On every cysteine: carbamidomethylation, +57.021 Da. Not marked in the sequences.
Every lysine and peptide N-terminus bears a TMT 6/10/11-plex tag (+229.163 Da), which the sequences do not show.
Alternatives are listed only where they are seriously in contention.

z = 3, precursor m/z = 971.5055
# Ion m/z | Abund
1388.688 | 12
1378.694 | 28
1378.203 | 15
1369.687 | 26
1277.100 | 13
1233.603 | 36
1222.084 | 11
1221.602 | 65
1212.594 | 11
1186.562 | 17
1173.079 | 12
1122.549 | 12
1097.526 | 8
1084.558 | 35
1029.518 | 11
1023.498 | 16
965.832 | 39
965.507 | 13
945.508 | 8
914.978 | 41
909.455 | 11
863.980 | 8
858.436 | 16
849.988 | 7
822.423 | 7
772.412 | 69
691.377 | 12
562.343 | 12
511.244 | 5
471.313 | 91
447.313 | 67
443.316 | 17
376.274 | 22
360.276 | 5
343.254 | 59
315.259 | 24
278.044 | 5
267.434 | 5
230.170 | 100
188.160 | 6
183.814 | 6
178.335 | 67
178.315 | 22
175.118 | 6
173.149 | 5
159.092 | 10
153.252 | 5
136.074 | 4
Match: LQPTWNDLGDKYNSMEDAK
Estimated probability: 99%
PTMs: only the fixed ones | Error: -1.6 ppm | Explained intensity: 79% | Backbone bonds with an ion: 16 of 18 | Protein: Thioredoxin domain-containing protein 5 (TXNDC5, Q8NBS9) | Protein's organism: Homo sapiens | Precursor neutral mass: 2911.495 Da
Explained peaks: 136.07 (Y immonium), 159.09 (W immonium), 230.17 (whole tag), 315.26 (a1), 343.25 (b1), 376.27 (y1), 443.32 (a2), 447.31 (y2), 471.31 (b2), 562.34 (y3), 691.38 (y4), 772.41 (y9^2+), 822.42 (y5), 858.44 (y11^2+), 863.98 (b11^2+), 909.46 (y6), 914.98 (y12^2+), 945.51 (b12^2+), 965.51 (precursor-H2O^3+), 965.83 (precursor-NH3^3+), 1023.50 (y7), 1029.52 (y14^2+), 1084.56 (b7), 1122.55 (y15^2+), 1173.08 (y16^2+), 1186.56 (y8), 1212.59 (y17-H2O^2+), 1221.60 (y17^2+), 1233.60 (b17^2+), 1369.69 (b10)

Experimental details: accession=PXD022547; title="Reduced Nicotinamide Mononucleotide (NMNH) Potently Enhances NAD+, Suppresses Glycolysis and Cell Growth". Taxonomy: Homo sapiens. Sample details: material: cultured cells. Digested with trypsin. Mass spectrometer Orbitrap Fusion Lumos, fragmentation HCD.